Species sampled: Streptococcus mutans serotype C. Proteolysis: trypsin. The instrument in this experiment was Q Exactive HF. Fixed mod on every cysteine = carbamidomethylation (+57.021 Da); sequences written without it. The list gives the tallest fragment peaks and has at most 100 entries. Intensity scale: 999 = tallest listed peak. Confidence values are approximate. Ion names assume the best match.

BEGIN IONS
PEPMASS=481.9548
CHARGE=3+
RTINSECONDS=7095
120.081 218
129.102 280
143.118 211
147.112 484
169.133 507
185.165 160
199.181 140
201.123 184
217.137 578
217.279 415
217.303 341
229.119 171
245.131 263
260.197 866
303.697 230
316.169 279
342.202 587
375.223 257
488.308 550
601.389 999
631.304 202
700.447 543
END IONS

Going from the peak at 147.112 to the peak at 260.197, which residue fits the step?
Taking the difference yields 113.085, in agreement with leucine or isoleucine (L/I), residue mass 113.084.

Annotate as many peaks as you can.
129.102 y1-H2O, 147.112 y1, 201.123 internal VT, 217.137 a2, 229.119 internal DL, 245.131 b2, 260.197 y2, 316.169 b3, 342.202 internal LLD, 375.223 y3, 488.308 y4, 601.389 y5, 631.304 b6, 700.447 y6

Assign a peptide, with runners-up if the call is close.
LMAVTDLVLLDIK (prob. 99%)

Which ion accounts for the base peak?
At m/z 601.389: y5, corresponding to the last 5 residues (LLDIK), charge 1+.

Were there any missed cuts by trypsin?
There are none.

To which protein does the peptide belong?
Pyruvate formate-lyase-activating enzyme (act, O68575), residues 132 to 144.